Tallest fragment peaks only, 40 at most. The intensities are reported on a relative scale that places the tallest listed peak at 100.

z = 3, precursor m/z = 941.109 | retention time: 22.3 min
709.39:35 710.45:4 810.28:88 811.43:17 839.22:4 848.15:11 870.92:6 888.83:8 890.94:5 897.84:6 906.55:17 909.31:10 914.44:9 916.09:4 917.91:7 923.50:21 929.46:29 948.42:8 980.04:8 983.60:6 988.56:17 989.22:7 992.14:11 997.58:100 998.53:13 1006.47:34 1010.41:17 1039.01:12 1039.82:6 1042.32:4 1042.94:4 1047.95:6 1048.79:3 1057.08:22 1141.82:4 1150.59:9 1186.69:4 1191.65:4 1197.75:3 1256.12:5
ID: YVM(ox)ISQTTTNDNNNQATVTPASGSYK [90%]
PTMs: oxidation on M3
Elemental formula: C117H185N33O46S
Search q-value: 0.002
Protein: Cell wall hydrolase/muramidase (acm2, F9URD9)
Species: Lactiplantibacillus plantarum
Stretches of unproven order: Y1-Q6, N10-Q15, P20-K26
Labelled peaks:
y7 709.39
y8 810.28
y9 909.31
y10 1010.41
y17++ 890.94
y19++ 992.14
y20++ 1042.32
b7 839.22
b15++ 870.92
b16++ 906.55
b18++ 1006.47
b19++ 1057.08
b18-H2O++ 997.58
y7 isotope 710.45
y8 isotope 811.43

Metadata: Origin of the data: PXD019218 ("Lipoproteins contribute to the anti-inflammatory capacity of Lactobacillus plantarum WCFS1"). This one is from Lactiplantibacillus plantarum WCFS1. Conditions of this sample: strain: WCFS1; material: culture supernatant proteins; medium: chemically defined medium; extract: TCA precipitation, SDS-PAGE gel slices; genotype: lgt deletion mutant; fraction: gel slice 2. The digest was prepared with trypsin. Instrument and fragmentation method: LTQ Orbitrap, CID. Fragments were measured at unit resolution, so match them within 0.5 m/z.